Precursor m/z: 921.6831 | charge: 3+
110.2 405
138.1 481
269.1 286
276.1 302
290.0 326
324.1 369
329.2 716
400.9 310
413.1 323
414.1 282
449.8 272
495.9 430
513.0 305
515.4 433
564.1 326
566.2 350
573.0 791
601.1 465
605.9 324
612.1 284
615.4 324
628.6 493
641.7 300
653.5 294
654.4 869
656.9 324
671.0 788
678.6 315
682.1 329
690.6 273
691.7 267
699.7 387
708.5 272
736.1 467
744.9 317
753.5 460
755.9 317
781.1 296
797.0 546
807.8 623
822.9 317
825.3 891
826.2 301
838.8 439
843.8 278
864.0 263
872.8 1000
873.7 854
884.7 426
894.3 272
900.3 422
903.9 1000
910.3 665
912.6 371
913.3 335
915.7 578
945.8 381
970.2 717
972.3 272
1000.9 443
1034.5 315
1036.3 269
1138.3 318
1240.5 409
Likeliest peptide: HGEEWGEPGNC[Carbamidomethyl]EAGDNC[Carbamidomethyl]QYC[Carbamidomethyl]HTR
Confidence: 99%
PTMs: carbamidomethylation on C11, carbamidomethylation on C17 and carbamidomethylation on C20; Error: -0.6 ppm; Intensity explained: 23%; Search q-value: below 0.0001; Protein: RING finger protein unkempt (unk, Q86B79); Protein's organism: Drosophila melanogaster; Precursor neutral mass: 2762.027 Da; Order not shown by the fragments: H1-E3, E4-G6, P8-D15, N16-Q18, T22-R23
Ion assignments:
| m/z | ion |
|---|---|
| 276.1 | y_2 |
| 324.1 | b_3 |
| 413.1 | y_3 |
| 573.0 | y_4 |
| 736.1 | y_5 |
| 755.9 | y_12 2+ or b_14 2+ |
| 825.3 | b_7 |
| 826.2 | b_7 13C |
| 864.0 | y_6 or b_22 3+ |
| 894.3 | a_8 |
| 915.7 | parent-H2O 3+ |
| 970.2 | y_16 2+ |
| 1034.5 | y_17 2+ |
| 1138.3 | y_8 |

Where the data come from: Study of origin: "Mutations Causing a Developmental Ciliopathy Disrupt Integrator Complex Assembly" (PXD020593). Species listed for the study: Drosophila melanogaster and Homo sapiens. The sample: strain: S2. Proteins were proteolysed with trypsin. Run on Orbitrap Fusion. Low-resolution MS/MS; allow 0.5 m/z on fragment masses.